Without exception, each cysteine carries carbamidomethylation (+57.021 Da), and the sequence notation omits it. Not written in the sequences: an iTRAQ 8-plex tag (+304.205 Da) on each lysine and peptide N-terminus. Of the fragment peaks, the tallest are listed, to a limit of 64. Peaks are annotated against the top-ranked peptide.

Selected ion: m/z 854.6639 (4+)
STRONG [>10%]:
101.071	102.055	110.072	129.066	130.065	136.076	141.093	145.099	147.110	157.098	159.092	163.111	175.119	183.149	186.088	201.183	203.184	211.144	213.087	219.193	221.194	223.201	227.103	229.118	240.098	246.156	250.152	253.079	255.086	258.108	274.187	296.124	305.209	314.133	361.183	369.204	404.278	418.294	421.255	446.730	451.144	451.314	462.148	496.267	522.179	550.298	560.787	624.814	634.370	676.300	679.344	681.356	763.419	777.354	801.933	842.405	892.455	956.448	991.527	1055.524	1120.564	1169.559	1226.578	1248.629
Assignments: 175.119 -> y1 +R, 274.187 -> y2 +V, 421.255 -> y3 +F, 550.298 -> y4 +E, 679.344 -> y5 +E, 842.405 -> y6 +Y, 956.448 -> y7 +N, 1055.524 -> y8 +V, 1169.559 -> y9 +N, 1226.578 -> y10 +G, 418.294 -> b1 +L, 634.370 -> b3 +TD, 763.419 -> b4 +E, 892.455 -> b5 +E, 991.527 -> b6 +V, 1120.564 -> b7 +E, 1248.629 -> b8 +Q, 101.071 -> Imm-Q, 102.055 -> Imm-E, 136.076 -> Imm-Y
Call: LTDEEVEQLLAGQEDSQGNVNYEEFVR
Match confidence: very high
Modified residues: only the fixed ones; Formula: C139[13C]7H227N38[15N]O55; Precursor mass error: -3.1 ppm; Matched intensity: 43%; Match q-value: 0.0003; Protein's organism: Penaeus vannamei; Order not fixed by the main ion series: T2-D3, L9-Q17

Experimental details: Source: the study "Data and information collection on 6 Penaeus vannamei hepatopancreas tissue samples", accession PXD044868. The biological material was derived from Penaeus vannamei. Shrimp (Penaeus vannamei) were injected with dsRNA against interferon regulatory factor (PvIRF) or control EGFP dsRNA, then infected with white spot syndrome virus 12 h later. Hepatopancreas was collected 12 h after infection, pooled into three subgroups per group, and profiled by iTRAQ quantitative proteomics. Experimental condition: material: hepatopancreas; treatment: white spot syndrome virus infection; time: 12 h post infection. Digestion protease: trypsin. Data were collected on Q Exactive HF.